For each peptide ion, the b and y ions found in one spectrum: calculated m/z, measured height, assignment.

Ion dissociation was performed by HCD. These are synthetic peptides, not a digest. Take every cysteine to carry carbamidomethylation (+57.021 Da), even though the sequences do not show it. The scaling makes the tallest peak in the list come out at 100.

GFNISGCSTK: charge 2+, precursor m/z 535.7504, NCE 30
  [147.113, 15] = y1
  [205.097, 24] = b2
  [248.160, 7] = y2
  [319.140, 29] = b3
  [335.193, 9] = y3
  [376.684, 1] = y7^2+
  [432.224, 4] = b4
  [495.223, 4] = y4
  [519.256, 3] = b5
  [552.245, 40] = y5
  [639.277, 100] = y6
  [752.361, 29] = y7
  [866.404, 28] = y8

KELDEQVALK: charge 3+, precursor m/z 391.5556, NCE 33
  [147.113, 100] = y1
  [166.121, 1] = y3^2+
  [258.145, 10] = b2
  [260.197, 66] = y2
  [331.234, 52] = y3
  [371.229, 20] = b3
  [430.302, 29] = y4
  [458.261, 1] = y8^2+
  [486.256, 41] = b4
  [615.298, 12] = b5
  [743.357, 6] = b6

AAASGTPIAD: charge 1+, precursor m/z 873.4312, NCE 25
  [143.081, 1] = b2
  [205.082, 1] = y2
  [214.119, 1] = b3
  [301.151, 2] = b4
  [318.166, 1] = y3
  [358.172, 1] = b5
  [415.219, 100] = y4
  [459.220, 18] = b6
  [516.266, 5] = y5
  [556.273, 2] = b7
  [573.288, 3] = y6
  [660.320, 5] = y7
  [669.357, 14] = b8
  [731.357, 5] = y8
  [740.394, 11] = b9

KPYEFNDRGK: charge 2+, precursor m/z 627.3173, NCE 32
  [147.113, 6] = y1
  [204.134, 3] = y2
  [226.155, 23] = b2
  [360.235, 20] = y3
  [389.218, 7] = b3
  [475.262, 3] = y4
  [514.743, 9] = y8^2+
  [518.261, 4] = b4
  [525.754, 5] = b8^2+
  [554.265, 16] = b9^2+
  [563.270, 100] = y9^2+
  [589.305, 9] = y5
  [736.374, 24] = y6
  [865.416, 31] = y7
  [894.399, 3] = b7
  [1028.480, 47] = y8
  [1107.522, 4] = b9
  [1125.532, 79] = y9

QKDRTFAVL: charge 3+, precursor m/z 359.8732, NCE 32
  [132.102, 100] = y1
  [231.170, 5] = y2
  [629.337, 6] = b5
  [776.405, 7] = b6
  [847.442, 21] = b7

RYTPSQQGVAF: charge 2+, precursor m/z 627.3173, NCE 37
  [166.086, 87] = y1
  [237.123, 40] = y2
  [320.172, 8] = b2
  [367.185, 6] = b6^2+
  [421.219, 45] = b3
  [431.214, 7] = b7^2+
  [459.725, 30] = b8^2+
  [605.304, 24] = b5
  [733.363, 51] = b6
  [861.421, 11] = b7
  [918.443, 100] = b8
  [1017.511, 25] = b9
  [1088.548, 7] = b10

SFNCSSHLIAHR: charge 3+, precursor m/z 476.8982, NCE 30
  [175.119, 14] = y1
  [235.108, 13] = b2
  [312.178, 6] = y2
  [349.151, 1] = b3
  [373.725, 7] = y6^2+
  [383.215, 22] = y3
  [417.241, 6] = y7^2+
  [460.757, 12] = y8^2+
  [496.299, 23] = y4
  [540.772, 34] = y9^2+
  [597.793, 100] = y10^2+
  [609.383, 18] = y5
  [671.328, 8] = y11^2+
  [746.442, 9] = y6
  [833.474, 9] = y7
  [920.506, 13] = y8

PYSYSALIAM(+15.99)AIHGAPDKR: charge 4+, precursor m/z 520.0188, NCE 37
  [175.119, 27] = y1
  [261.123, 18] = b2
  [303.214, 100] = y2
  [348.155, 16] = b3
  [390.709, 20] = y7^2+
  [482.770, 11] = y9^2+
  [515.294, 15] = y4
  [556.287, 18] = y10^2+
  [586.331, 14] = y5
  [591.806, 29] = y11^2+
  [643.352, 43] = y6
  [648.348, 26] = y12^2+
  [669.288, 19] = b6
  [780.411, 38] = y7
  [782.372, 8] = b7
  [893.495, 9] = y8
  [964.532, 9] = y9